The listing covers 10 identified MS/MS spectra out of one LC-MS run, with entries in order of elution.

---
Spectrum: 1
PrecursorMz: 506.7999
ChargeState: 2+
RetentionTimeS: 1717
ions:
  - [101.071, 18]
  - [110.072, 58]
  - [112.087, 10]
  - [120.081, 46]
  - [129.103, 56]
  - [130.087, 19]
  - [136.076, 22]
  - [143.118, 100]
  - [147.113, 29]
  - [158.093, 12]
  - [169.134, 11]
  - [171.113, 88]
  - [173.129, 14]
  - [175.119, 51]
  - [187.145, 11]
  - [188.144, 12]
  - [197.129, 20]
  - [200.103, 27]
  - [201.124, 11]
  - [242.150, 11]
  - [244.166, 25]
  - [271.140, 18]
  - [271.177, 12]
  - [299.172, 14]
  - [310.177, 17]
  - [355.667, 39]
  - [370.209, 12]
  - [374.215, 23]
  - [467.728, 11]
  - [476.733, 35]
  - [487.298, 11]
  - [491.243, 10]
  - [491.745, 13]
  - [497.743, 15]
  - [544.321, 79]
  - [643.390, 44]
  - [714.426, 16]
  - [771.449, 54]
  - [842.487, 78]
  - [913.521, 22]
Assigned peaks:
175.119 → y1+
374.215 → y3+
487.298 → y4+
544.321 → y5+
643.390 → y6+
714.426 → y7+
771.449 → y8+
842.487 → y9+
913.521 → y10+
171.113 → b2+
242.150 → b3+
299.172 → b4+
370.209 → b5+
158.093 → y1-NH3+
143.118 → a2+
271.177 → a4+
200.103 → internal AQ
271.140 → internal AAGA
101.071 → immonium Q
112.087 → immonium R-NH3
Candidate sequences:
* VAAGAVGLAQR (0.99)
Source protein: Medium-chain specific acyl-CoA dehydrogenase, mitochondrial (ACADM, P11310)
Residues: 284-294
Protein's organism: Homo sapiens
Order taken from the database: A9-Q10

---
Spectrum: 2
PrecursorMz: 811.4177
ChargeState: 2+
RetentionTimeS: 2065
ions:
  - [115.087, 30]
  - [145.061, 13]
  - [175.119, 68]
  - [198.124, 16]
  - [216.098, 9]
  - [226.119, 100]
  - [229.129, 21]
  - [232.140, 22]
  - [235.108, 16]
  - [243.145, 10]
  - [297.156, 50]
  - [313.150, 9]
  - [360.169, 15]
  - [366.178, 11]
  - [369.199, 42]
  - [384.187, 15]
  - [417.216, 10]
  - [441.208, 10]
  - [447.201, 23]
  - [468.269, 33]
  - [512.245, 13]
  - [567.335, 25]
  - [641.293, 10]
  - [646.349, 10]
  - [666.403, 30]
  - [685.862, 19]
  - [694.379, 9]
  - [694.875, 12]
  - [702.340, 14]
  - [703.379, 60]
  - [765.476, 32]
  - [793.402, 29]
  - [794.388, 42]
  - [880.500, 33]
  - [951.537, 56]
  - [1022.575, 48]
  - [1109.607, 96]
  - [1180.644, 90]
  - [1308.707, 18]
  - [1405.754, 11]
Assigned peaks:
175.119 → y1+
232.140 → y2+
369.199 → y3+
468.269 → y4+
567.335 → y5+
666.403 → y6+
765.476 → y7+
880.500 → y8+
951.537 → y9+
1022.575 → y10+
1109.607 → y11+
1180.644 → y12+
1308.707 → y13+
1405.754 → y14+
703.379 → y14++
145.061 → b2+
216.098 → b3+
313.150 → b4+
441.208 → b5+
512.245 → b6+
694.379 → y14-H2O++
198.124 → internal PQ-CO
226.119 → internal PQ
297.156 → internal APQ
384.187 → internal PQAS
694.875 → y14-H2O++ isotope
Candidate sequences:
* SGAPQASAADVVVVHGR selected as M+1 (0.90)
Source protein: 3-ketoacyl-CoA thiolase, peroxisomal (ACAA1, P09110)
Residues: 28-44
Protein's organism: Homo sapiens
Order taken from the database: S1-G2

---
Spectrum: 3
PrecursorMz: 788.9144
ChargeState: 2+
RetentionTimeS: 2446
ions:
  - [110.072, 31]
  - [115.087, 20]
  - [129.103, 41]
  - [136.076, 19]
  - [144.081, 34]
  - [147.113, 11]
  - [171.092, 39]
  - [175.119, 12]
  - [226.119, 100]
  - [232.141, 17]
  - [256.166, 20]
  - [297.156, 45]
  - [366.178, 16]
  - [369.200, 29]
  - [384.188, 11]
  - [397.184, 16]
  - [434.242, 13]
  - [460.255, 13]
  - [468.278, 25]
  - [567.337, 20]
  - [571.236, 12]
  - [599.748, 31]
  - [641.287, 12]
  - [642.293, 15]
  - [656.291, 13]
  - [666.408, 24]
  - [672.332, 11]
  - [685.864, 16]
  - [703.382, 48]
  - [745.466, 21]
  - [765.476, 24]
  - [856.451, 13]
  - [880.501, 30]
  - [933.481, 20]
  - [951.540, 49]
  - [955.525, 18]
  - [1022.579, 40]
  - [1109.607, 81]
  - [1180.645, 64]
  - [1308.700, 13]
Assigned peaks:
175.119 → y1+
232.141 → y2+
369.200 → y3+
567.337 → y5+
666.408 → y6+
765.476 → y7+
880.501 → y8+
951.540 → y9+
1022.579 → y10+
1109.607 → y11+
1180.645 → y12+
1308.700 → y13+
703.382 → y14++
397.184 → b4+
226.119 → internal PQ
297.156 → internal APQ
384.188 → internal PQAS
110.072 → immonium H
Candidate sequences:
* (+43.01)-GAPQASAADVVVVHGR (0.99)
Source protein: 3-ketoacyl-CoA thiolase, peroxisomal (ACAA1, P09110)
Residues: 29-44
Protein's organism: Homo sapiens
Order taken from the database: G1-A2

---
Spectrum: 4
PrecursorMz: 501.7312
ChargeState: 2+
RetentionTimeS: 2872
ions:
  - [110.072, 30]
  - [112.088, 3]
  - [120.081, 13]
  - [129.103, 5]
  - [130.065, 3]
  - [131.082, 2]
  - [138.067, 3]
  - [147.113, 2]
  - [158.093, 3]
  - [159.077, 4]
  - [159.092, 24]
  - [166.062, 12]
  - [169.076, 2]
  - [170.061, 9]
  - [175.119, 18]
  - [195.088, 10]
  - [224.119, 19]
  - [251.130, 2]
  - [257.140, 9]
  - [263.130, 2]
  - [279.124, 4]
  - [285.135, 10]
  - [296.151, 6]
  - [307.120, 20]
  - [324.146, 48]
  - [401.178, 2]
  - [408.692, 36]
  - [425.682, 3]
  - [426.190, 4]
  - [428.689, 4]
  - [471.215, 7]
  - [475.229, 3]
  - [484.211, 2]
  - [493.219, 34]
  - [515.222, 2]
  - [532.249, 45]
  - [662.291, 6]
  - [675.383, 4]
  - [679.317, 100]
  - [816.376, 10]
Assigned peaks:
175.119 → y1+
475.229 → y4+
532.249 → y5+
679.317 → y6+
816.376 → y7+
408.692 → y7++
324.146 → b2+
471.215 → b3+
158.093 → y1-NH3+
401.178 → y3-NH3+
515.222 → y5-NH3+
662.291 → y6-NH3+
296.151 → a2+
493.219 → prec-NH3++
257.140 → internal HF-CO
285.135 → internal HF
110.072 → immonium H
112.088 → immonium R-NH3
120.081 → immonium F
159.092 → immonium W
Candidate sequences:
* WHFGGNER (0.99)
Source protein: Glycine N-acyltransferase (GLYAT, Q6IB77)
Residues: 185-192
Protein's organism: Homo sapiens
Order taken from the database: G5-E7

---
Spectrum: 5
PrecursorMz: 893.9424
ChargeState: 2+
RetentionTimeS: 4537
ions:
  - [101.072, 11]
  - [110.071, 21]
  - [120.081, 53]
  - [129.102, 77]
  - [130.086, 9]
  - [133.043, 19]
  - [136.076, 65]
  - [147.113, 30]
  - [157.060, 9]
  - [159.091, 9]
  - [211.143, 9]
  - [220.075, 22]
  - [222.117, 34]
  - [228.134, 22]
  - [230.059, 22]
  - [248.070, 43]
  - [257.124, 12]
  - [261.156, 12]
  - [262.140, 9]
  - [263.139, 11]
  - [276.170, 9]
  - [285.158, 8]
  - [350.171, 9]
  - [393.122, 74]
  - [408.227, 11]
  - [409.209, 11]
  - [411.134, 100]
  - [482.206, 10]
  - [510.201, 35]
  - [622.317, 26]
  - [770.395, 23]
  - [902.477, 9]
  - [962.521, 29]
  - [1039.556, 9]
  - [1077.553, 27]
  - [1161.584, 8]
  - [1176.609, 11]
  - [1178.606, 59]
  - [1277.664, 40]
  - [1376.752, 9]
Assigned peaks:
262.140 → y2+
409.209 → y3+
622.317 → y5+
962.521 → y9+
1077.553 → y10+
1178.606 → y11+
1277.664 → y12+
1376.752 → y13+
770.395 → y14++
248.070 → b2+
411.134 → b3+
510.201 → b4+
1161.584 → y11-NH3+
230.059 → b2-H2O+
393.122 → b3-H2O+
133.043 → a1+
220.075 → a2+
482.206 → a4+
228.134 → internal IN
263.139 → internal YV
276.170 → internal FK
285.158 → internal GIN
350.171 → internal SYV
120.081 → immonium F
136.076 → immonium Y
Candidate sequences:
* C(+57.02)SYVVTN(+0.98)GLGINVFKD (0.99)
Source protein: Nicotinamide phosphoribosyltransferase (NAMPT, P43490)
Residues: 401-416
Protein's organism: Homo sapiens
Order taken from the database: C1-S2, G8-I11, N12-V13, K15-D16
Further peaks fit a co-eluting peptide: GAGALLQHGLVNFTFNK, 2+, precursor 893.98. Ions: y1+ 147.113, b4+ 257.124, y2+ 261.156, y3+ 408.227, y9+ 1039.556, y10+ 1176.609

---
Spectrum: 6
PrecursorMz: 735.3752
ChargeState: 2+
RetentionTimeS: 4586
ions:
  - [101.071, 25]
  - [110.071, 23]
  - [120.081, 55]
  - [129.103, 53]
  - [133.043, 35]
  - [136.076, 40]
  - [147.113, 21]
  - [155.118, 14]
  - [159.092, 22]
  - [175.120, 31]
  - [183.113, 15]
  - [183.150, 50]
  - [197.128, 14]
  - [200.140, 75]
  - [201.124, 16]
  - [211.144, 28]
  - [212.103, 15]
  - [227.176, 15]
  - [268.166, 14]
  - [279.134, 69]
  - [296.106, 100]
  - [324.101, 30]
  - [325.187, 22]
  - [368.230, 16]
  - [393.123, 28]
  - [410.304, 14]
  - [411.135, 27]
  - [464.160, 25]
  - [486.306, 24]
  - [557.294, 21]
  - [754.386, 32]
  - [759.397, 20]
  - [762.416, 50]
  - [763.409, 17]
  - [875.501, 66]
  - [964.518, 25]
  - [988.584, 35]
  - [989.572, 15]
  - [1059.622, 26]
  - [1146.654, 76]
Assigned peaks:
175.120 → y1+
486.306 → y4+
762.416 → y6+
875.501 → y7+
988.584 → y8+
1059.622 → y9+
1146.654 → y10+
324.101 → b2+
411.135 → b3+
368.230 → y3-NH3+
393.123 → b3-H2O+
464.160 → b4-H2O+
133.043 → a1+
296.106 → a2+
183.150 → internal PL-CO
211.144 → internal PL
227.176 → internal II
120.081 → immonium F
136.076 → immonium Y
Candidate sequences:
* C(+57.02)YSAIIFETPLR (0.99)
Source protein: Eukaryotic translation initiation factor 4 gamma 1 (EIF4G1, Q04637)
Residues: 1487-1498
Protein's organism: Homo sapiens
Order taken from the database: C1-Y2, F7-E8, T9-L11

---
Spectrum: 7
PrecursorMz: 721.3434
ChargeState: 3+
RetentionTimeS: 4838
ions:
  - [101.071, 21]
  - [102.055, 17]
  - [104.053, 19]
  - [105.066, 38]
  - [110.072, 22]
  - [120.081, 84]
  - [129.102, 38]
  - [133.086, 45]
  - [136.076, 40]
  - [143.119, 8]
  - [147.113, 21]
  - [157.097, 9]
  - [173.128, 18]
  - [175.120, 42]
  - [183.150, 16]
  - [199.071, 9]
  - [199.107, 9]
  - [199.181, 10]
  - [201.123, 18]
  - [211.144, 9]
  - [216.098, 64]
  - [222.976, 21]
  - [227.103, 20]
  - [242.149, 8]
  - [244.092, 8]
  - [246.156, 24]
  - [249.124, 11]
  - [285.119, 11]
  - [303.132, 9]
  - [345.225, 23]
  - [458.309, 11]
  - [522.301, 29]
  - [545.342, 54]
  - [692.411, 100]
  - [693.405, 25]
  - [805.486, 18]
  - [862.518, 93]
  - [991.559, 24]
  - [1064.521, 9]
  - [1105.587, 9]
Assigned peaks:
175.120 → y1+
246.156 → y2+
345.225 → y3+
458.309 → y4+
545.342 → y5+
692.411 → y6+
805.486 → y7+
862.518 → y8+
991.559 → y9+
1105.587 → y10+
216.098 → b2+
303.132 → b3+
199.071 → b2-NH3+
285.119 → b3-H2O+
173.128 → internal SL-CO
201.123 → internal SL
244.092 → internal NE
101.071 → immonium Q
102.055 → immonium E
104.053 → immonium M
120.081 → immonium F
136.076 → immonium Y
Candidate sequences:
* SQSYSSTMANNEGLFSLVAR (0.99)
Source protein: Nicotinamide N-methyltransferase (NNMT, P40261)
Residues: 239-258
Protein's organism: Homo sapiens
Order taken from the database: S1-Q2, Y4-N10

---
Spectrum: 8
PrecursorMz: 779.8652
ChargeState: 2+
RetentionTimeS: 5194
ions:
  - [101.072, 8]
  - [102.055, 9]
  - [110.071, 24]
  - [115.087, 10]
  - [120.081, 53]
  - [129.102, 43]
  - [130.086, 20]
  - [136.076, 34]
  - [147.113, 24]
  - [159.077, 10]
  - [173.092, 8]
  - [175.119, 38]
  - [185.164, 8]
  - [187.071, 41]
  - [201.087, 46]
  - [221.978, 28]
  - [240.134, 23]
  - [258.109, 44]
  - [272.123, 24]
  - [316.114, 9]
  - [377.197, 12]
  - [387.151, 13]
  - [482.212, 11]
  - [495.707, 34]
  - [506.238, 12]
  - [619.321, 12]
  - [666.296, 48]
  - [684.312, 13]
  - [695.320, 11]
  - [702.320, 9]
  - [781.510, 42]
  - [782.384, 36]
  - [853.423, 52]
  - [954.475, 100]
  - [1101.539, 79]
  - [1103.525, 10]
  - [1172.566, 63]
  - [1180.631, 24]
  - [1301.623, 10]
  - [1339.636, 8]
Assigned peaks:
175.119 → y1+
377.197 → y3+
506.238 → y4+
619.321 → y5+
782.384 → y6+
853.423 → y7+
954.475 → y8+
1101.539 → y9+
1172.566 → y10+
1301.623 → y11+
187.071 → b2+
258.109 → b3+
387.151 → b4+
159.077 → a2+
173.092 → internal TA
201.087 → internal AE
272.123 → internal AEA
316.114 → internal DAE
102.055 → immonium E
120.081 → immonium F
136.076 → immonium Y
Candidate sequences:
* ADAEAFTAYLEAMR (0.99)
Source protein: Formimidoyltransferase-cyclodeaminase (FTCD, O95954)
Residues: 411-424
Protein's organism: Homo sapiens
Order taken from the database: A1-D2, A12-M13

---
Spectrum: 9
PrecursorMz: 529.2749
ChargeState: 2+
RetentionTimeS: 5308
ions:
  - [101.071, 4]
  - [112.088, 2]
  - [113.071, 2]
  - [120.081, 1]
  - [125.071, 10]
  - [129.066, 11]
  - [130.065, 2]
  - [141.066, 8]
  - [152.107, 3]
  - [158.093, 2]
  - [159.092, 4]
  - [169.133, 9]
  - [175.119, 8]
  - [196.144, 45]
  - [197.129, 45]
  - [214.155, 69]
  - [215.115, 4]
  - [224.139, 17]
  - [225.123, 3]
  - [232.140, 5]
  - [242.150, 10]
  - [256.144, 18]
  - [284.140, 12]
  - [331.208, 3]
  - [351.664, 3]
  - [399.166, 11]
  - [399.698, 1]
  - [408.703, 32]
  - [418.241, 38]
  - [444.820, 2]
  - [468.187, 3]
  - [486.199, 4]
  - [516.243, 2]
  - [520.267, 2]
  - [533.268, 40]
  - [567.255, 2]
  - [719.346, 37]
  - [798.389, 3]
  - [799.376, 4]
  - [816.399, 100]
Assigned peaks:
175.119 → y1+
232.140 → y2+
331.208 → y3+
418.241 → y4+
533.268 → y5+
719.346 → y6+
816.399 → y7+
408.703 → y7++
242.150 → b2+
158.093 → y1-NH3+
215.115 → y2-NH3+
516.243 → y5-NH3+
351.664 → y6-NH3++
798.389 → y7-H2O+
799.376 → y7-NH3+
399.698 → y7-H2O++
224.139 → b2-H2O+
225.123 → b2-NH3+
101.071 → a1+
214.155 → a2+
520.267 → prec-H2O++
256.144 → internal PW-CO
284.140 → internal PW
399.166 → internal PWD
486.199 → internal PWDS
112.088 → immonium R-NH3
159.092 → immonium W
Candidate sequences:
* QLPWDSVGR (0.99)
Source protein: Hydroxymethylglutaryl-CoA synthase, mitochondrial (HMGCS2, P54868)
Residues: 118-126
Protein's organism: Homo sapiens
Order taken from the database: Q1-L2

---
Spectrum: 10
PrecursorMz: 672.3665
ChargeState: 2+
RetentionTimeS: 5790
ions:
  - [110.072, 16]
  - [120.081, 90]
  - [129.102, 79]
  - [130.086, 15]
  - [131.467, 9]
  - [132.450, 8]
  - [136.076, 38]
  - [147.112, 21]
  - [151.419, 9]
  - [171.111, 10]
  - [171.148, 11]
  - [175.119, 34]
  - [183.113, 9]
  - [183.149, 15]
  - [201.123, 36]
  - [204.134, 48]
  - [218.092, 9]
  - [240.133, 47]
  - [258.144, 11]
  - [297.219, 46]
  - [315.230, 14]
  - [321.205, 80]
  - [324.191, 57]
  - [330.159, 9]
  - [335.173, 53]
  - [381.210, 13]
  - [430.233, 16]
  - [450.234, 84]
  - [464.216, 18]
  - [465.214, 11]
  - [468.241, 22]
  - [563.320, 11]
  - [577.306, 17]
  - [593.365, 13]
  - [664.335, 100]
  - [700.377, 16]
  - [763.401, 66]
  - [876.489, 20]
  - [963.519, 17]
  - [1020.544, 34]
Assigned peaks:
147.112 → y1+
204.134 → y2+
335.173 → y3+
464.216 → y4+
577.306 → y5+
664.335 → y6+
763.401 → y7+
876.489 → y8+
963.519 → y9+
1020.544 → y10+
324.191 → b3+
381.210 → b4+
468.241 → b5+
129.102 → y1-H2O+
130.086 → y1-NH3+
430.233 → y8-NH3++
450.234 → b5-H2O+
563.320 → b6-H2O+
183.113 → a2+
171.111 → internal LG
201.123 → internal SL
240.133 → internal LGS-H2O
258.144 → internal LGS
Candidate sequences:
* (-17.03)-QVLGSLVSLEMGK (0.99)
Source protein: Alpha-aminoadipic semialdehyde dehydrogenase (ALDH7A1, P49419)
Residues: 126-138
Protein's organism: Homo sapiens
Order taken from the database: Q1-L3

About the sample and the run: The biological source of the sample is Homo sapiens. Sample details: material: liver tissue; method: LC-MS/MS, Q Exactive HF. Fragmentation | HCD.